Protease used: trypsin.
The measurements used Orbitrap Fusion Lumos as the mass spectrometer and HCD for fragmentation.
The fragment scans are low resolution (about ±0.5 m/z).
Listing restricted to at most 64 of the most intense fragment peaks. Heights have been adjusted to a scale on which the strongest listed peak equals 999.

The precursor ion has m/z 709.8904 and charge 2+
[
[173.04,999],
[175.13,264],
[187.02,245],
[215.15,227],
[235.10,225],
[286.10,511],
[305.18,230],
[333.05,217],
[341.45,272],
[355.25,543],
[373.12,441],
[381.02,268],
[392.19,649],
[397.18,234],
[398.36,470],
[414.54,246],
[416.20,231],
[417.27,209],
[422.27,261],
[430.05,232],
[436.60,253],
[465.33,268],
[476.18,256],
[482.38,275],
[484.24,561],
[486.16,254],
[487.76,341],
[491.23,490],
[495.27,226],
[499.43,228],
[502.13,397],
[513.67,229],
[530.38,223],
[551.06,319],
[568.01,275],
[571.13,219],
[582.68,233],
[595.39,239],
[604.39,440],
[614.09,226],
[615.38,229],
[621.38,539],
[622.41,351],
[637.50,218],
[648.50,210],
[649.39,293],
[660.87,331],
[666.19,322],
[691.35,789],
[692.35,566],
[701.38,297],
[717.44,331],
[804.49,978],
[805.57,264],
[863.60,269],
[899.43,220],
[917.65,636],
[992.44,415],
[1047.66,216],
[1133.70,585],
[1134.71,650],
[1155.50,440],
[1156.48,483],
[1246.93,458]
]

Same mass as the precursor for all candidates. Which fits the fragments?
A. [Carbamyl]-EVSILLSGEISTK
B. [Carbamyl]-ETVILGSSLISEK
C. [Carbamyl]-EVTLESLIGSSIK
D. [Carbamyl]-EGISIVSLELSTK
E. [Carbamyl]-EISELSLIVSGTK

Option E. Count the b and y ions that match: 4 for A, 5 for B, 9 for C, 5 for D and 14 for E.

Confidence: 90%
Fragment assignments: 173.04 b1; 804.49 y8; 392.19 y4; 917.65 y9; 1133.70 y11; 484.24 b4-H2O; 355.25 b3-H2O; 286.10 b2; 491.23 y5; 373.12 b3; 604.39 y6; 502.13 b4; 717.44 y7; 805.57 y8 iso1; 305.18 y3; 615.38 b5